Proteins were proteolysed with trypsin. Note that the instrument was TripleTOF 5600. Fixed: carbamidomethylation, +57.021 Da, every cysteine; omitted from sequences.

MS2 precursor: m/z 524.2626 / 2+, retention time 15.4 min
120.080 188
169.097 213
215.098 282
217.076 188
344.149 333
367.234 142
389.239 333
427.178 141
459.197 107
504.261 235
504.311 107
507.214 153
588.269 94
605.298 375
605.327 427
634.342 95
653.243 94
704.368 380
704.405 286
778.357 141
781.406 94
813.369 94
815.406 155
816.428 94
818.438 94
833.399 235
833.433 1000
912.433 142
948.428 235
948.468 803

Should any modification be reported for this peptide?
No.

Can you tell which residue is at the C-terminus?
Residue: lysine (K).

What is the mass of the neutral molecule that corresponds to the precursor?
The neutral mass is 1046.511 Da, from (m/z − 1.00728) × 2.

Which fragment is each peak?
y3 +LEK (389.239) | y4 +D (504.261) | y5 +T (605.327) | y7 +EV (833.433) | y8 +D (948.468) | b3 +VDE (344.149) | y7-H2O (815.406)

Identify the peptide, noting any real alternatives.
VDEVTDLEK
Match confidence: confident

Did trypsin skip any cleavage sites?
The peptide contains none.